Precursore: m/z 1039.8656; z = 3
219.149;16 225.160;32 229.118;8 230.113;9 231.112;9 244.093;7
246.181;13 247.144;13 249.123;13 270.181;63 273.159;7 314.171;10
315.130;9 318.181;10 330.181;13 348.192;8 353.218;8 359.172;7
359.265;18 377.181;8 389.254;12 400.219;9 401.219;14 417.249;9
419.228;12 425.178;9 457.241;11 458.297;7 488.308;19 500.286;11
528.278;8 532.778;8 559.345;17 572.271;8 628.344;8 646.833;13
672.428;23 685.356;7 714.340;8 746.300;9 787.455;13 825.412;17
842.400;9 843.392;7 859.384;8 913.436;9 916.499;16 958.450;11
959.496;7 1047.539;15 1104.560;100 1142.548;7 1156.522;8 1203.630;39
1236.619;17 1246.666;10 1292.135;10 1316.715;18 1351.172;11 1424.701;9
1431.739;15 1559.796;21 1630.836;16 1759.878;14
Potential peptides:
1) VAVFTQGANAEAAKEAGADLVGMEDLAELVK 0.99
Monoisotopic mass: 3116.5700 Da
Precursor mass error: +1.6 ppm
Bonds covered: 19 of 30
Protein's organism: Aliivibrio salmonicida
Measured neutral mass: 3116.575 Da
Identified fragments: 246.18: y2, 359.27: y3, 488.31: y4, 559.35: y5, 672.43: y6, 787.46: y7, 916.50: y8, 1047.54: y9, 1104.56: y10, 1203.63: y11, 1316.72: y12, 1431.74: y13, 1559.80: y15, 1630.84: y16, 1759.88: y17, 1236.62: y25++, 1351.17: y27++, 1424.70: y28++, 270.18: b3, 417.25: b4, 959.50: b10, 1292.14: y26-NH3++, 500.29: b5-H2O, 628.34: b6-H2O, 1142.55: b12-NH3, 389.25: a4, 219.15: internal VF-CO, 229.12: internal DL, 230.11: internal TQ, 231.11: internal FT-H2O, 244.09: internal GAD, 247.14: internal VF, 249.12: internal FT, 314.17: internal LAE, 315.13: internal NAE, 318.18: internal AVF, 330.18: internal VFT-H2O, 348.19: internal VFT, 359.17: internal FTQ-H2O, 377.18: internal FTQ, 400.22: internal EAAK, 401.22: internal LVGM, 419.23: internal AVFT

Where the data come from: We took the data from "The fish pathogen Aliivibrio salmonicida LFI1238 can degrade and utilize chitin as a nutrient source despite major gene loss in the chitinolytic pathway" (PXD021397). The specimen is from Aliivibrio salmonicida LFI1238. Sample details: strain: LFI1238; medium: minimal medium with 1% beta-chitin as sole carbon source; time: mid-exponential phase. The proteins had been digested by trypsin. Instrument: Q Exactive (fragmentation by HCD).